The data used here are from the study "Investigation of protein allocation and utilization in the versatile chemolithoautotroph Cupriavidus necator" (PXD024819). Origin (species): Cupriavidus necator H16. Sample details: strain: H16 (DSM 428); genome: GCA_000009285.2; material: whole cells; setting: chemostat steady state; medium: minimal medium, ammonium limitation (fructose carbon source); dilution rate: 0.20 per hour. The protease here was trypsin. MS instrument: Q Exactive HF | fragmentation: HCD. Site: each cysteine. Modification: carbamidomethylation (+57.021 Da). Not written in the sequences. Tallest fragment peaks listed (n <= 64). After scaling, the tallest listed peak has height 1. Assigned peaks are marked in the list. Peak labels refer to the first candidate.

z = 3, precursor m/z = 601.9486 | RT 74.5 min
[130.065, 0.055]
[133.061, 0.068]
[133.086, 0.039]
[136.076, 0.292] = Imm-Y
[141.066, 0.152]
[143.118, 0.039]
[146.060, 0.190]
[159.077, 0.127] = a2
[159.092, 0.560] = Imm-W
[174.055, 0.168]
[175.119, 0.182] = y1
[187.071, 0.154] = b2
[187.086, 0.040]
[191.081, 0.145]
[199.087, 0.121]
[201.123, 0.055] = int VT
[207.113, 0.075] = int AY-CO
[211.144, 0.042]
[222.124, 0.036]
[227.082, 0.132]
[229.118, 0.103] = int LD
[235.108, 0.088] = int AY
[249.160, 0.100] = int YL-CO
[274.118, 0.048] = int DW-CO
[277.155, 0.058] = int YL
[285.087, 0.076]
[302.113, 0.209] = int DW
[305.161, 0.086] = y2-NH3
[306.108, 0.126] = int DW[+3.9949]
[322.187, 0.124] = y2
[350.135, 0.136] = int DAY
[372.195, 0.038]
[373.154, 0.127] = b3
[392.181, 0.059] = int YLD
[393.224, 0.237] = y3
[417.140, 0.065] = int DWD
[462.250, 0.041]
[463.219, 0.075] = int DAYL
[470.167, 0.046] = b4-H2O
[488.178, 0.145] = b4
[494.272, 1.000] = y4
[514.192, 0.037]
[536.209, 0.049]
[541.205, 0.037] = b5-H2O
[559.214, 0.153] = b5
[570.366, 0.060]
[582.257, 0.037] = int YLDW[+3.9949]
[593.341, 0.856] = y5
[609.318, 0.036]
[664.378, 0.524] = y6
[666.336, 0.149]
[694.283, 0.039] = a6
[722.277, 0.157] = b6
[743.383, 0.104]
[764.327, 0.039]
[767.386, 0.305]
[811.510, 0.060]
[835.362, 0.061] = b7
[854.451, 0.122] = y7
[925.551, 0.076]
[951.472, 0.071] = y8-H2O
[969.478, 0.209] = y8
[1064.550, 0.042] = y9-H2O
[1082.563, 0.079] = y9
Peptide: ADWDAYLDW[+3.9949]AVTAFR, 0.90
PTMs: oxidation to kynurenine on W9
Molecular formula: C84H114N20O25
Calculated mass: 1802.8264 Da
Backbone bonds with an ion: 13 of 14
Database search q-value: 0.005
Protein match: 5-methyltetrahydropteroyltriglutamate--homocysteine methyltransferase (metE, Q0K0V6)
Location: 613-627
Species: Cupriavidus necator
Measured neutral mass: 1802.824 Da